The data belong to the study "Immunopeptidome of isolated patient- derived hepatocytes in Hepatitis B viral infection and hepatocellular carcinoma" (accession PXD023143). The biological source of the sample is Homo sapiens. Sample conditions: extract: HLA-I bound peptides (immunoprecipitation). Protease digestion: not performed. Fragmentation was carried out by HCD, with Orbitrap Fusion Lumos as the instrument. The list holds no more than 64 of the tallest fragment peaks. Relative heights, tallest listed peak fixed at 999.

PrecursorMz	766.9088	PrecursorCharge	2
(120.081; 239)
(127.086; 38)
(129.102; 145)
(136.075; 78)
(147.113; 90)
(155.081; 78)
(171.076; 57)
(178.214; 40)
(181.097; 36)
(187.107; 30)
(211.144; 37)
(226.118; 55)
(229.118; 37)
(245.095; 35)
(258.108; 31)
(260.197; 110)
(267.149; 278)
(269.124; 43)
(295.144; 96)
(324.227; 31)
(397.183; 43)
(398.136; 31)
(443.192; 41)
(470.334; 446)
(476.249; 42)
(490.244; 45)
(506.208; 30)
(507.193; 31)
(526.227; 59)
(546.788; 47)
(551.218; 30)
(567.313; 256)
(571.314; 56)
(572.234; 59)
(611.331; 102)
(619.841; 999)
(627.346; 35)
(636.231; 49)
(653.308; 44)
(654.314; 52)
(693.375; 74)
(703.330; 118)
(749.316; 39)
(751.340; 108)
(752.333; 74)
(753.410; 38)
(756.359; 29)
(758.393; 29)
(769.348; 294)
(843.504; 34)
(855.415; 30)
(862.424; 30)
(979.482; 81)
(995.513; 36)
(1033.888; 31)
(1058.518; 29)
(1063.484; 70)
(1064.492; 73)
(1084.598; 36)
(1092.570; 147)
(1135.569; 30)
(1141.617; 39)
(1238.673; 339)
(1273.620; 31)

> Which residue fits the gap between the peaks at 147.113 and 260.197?
The spacing of 113.084 matches leucine or isoleucine (L/I), whose residue mass is 113.084.

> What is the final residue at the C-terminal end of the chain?
K = lysine.

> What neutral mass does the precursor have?
1531.803 Da, from (m/z − 1.00728) × 2.

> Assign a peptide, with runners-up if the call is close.
FFPGNQEKDPLLK
Confidence: confident
Alternative assignments: -

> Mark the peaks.
- 120.081: imm(F)
- 127.086: internal PG-CO
- 129.102: y1-H2O
- 147.113: y1
- 155.081: internal PG
- 211.144: internal PL
- 258.108: internal QE
- 260.197: y2
- 267.149: a2
- 269.124: internal PGN
- 295.144: b2
- 324.227: internal PLL
- 397.183: internal PGNQ
- 470.334: y4
- 526.227: internal PGNQE
- 571.314: y10++
- 611.331: y11-NH3++
- 619.841: y11++
- 693.375: y12++
- 758.393: precursor-NH3++
- 1063.484: b9
- 1064.492: b9 iso1
- 1084.598: y9
- 1141.617: y10
- 1238.673: y11
- 1273.620: b11

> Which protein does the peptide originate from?
Transmembrane glycoprotein NMB (GPNMB, Q14956), residues 552 to 564.

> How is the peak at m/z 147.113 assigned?
Ion: y1. m/z: 147.113. Corresponds to the last residue (K), charge 1+.